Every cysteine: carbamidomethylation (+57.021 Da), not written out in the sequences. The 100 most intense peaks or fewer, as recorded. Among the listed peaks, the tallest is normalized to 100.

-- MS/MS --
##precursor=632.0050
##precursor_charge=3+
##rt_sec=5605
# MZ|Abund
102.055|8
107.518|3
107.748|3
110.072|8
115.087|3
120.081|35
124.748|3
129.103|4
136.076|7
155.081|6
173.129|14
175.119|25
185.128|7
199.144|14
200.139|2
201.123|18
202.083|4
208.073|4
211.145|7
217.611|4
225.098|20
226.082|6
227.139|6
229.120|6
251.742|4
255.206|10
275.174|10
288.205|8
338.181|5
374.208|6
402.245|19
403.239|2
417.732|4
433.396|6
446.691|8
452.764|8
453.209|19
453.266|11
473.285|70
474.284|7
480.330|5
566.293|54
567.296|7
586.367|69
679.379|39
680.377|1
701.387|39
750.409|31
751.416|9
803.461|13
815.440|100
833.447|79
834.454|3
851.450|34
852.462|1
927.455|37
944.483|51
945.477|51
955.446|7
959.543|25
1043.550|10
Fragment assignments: {"175.119": "y1", "288.205": "y2", "402.245": "y3", "473.285": "y4", "586.367": "y5", "701.387": "y6", "815.440": "y7", "944.483": "y8", "1043.550": "y9", "225.098": "b2", "338.181": "b3", "453.209": "b4", "566.293": "b5", "679.379": "b6", "750.409": "b7", "851.450": "b8", "927.455": "y8-NH3", "833.447": "b8-H2O", "173.129": "int TV-CO", "185.128": "int LA", "201.123": "int TV", "229.120": "int LD", "102.055": "imm E", "110.072": "imm H", "474.284": "y4 M+1", "567.296": "b5 M+1", "680.377": "b6 M+1", "751.416": "b7 M+1", "834.454": "b8-H2O M+1"}
Possible sequences:
1. SHLDILATVENDIANIR: 0.99
Error: -1.3 ppm
Matched intensity: 74%
Bonds covered: 15 of 16
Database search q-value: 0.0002
Order taken from the database: S1-H2

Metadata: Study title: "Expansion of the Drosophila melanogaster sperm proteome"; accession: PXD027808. The sample was obtained from Drosophila melanogaster. Experimental condition: strain: w1118; material: sperm from seminal vesicles; time: 7 days old; medium: cornmeal medium. The protease used was trypsin. Instrument | Q Exactive.